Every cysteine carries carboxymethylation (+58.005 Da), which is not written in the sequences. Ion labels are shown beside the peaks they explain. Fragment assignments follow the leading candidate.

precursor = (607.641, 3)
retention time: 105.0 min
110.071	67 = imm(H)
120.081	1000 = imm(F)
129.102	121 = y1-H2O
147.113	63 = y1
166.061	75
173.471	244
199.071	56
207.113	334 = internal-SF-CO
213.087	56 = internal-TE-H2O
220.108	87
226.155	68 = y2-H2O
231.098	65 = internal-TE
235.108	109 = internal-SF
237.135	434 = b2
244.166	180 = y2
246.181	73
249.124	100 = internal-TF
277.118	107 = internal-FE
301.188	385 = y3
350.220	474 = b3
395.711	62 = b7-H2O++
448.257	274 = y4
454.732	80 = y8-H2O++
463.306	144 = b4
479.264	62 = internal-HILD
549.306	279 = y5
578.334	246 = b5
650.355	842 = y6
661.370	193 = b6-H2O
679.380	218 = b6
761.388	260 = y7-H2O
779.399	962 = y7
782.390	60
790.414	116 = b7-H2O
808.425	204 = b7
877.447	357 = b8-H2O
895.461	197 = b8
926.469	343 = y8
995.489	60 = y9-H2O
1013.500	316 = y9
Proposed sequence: VHILDTESFETTFGPK (near certain, 99%)
PTMs: none | Chemical formula: C83H125N19O27 | Explained intensity: 94% | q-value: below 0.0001 | From protein: Nucleolar GTP-binding protein 2 (GNL2, Q13823) | Taxon: Homo sapiens

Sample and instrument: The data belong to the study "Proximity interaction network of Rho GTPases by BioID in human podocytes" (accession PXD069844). The sample is from Homo sapiens. The sample: material: immortalized podocytes, streptavidin pulldown; treatment: BioID bait Cdc42; genotype: wild type. Proteolysis: trypsin. MS instrument: Orbitrap Fusion.